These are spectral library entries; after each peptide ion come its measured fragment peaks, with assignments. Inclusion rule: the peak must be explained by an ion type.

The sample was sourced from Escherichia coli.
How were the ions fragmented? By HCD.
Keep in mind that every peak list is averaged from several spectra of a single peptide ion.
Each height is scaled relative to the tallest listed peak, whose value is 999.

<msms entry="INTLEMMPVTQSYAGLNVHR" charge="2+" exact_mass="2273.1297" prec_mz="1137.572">
<Mz>169.13 175.12 197.13 228.13 311.17 312.18 374.17 411.25 458.22 525.29 553.30 684.33 685.32 695.39 766.43 929.48 1016.53 1072.01 1128.54 1129.04 1144.57 1245.63 1424.70 1441.76 1572.78 1703.82</Mz>
<abundance>71 240 62 113 131 72 62 54 162 66 58 62 79 104 62 73 117 103 182 461 86 178 65 999 158 129</abundance>
<assignment>"internal PV-CO" "y1" "internal PV" "b2" "b3-H2O" "y2" "internal LEM" "y3" "internal NTLE" "y4" "b5-H2O" "b6-H2O" "b6-NH3" "y6" "y7" "y8" "y9" "y19-H2O 2+" "precursor-H2O 2+" "precursor-NH3 2+" "y10" "y11" "y13-NH3" "y13" "y14" "y15"</assignment>
</msms>
ID confidence: 0.95

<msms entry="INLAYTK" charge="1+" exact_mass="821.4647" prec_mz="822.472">
<Mz>84.08 86.10 87.06 129.10 136.08 147.11 185.13 200.14 228.13 230.15 235.11 237.12 248.16 265.12 299.17 313.22 336.15 341.22 348.19 384.26 393.21 394.25 395.23 411.22 412.25 449.24 462.24 464.25 482.26 547.32 558.29 575.32 595.34 659.34 676.36 709.39</Mz>
<abundance>87 488 18 188 175 294 56 86 999 84 61 46 404 106 377 15 25 793 56 63 63 15 62 553 435 14 125 18 302 56 15 53 119 17 17 63</abundance>
<assignment>"imm. K-NH3" "imm. L/I" "imm. N" "y1-H2O" "imm. Y" "y1" "internal LA" "a2" "b2" "y2-H2O" "internal AY" "internal YT-CO" "y2" "internal YT" "internal NLA" "a3" "internal AYT" "b3" "internal LAY" "a4" "y3-H2O" "b4-H2O" "b4-NH3" "y3" "b4" "internal LAYT" "internal NLAY" "y4-H2O" "y4" "a5" "b5-NH3" "b5" "y5" "b6-NH3" "b6" "y6"</assignment>
</msms>
ID confidence: 0.99